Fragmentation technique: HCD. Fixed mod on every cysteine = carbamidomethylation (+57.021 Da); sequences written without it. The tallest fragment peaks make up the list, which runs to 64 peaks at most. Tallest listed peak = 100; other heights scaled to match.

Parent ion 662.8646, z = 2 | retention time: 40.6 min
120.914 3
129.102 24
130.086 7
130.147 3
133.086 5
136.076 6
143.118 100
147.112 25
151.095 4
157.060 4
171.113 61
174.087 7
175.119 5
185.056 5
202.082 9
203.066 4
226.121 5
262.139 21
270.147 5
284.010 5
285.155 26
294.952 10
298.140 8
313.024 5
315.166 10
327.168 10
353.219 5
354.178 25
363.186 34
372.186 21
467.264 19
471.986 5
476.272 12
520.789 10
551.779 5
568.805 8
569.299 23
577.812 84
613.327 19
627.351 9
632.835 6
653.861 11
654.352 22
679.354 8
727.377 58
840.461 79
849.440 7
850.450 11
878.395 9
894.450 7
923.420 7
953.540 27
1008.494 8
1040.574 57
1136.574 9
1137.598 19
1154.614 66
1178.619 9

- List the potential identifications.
  AVNSLLNHLTDK
Reliability: 99%
Alternative assignments: none close

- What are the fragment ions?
  y1-H2O (129.102); y1-NH3 (130.086); a2 (143.118); y1 (147.112); b2 (171.113); internal NS-CO (174.087); internal NS (202.082); y2 (262.139); b3 (285.155); internal NSL (315.166); b4-H2O (354.178); y3 (363.186); b4 (372.186); b5-H2O (467.264); y4 (476.272); y9++ (520.789); y10-H2O++ (568.805); y10-NH3++ (569.299); y10++ (577.812); y5 (613.327); y11++ (627.351); precursor-H2O++ (653.861); precursor-NH3++ (654.352); y6 (727.377); y7 (840.461); y8 (953.540); y9 (1040.574); y10-NH3 (1137.598); y10 (1154.614); b11 (1178.619)

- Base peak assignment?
  The ion observed at m/z 143.118 is a2. It represents the first 2 residues (AV), charge 1+, minus CO.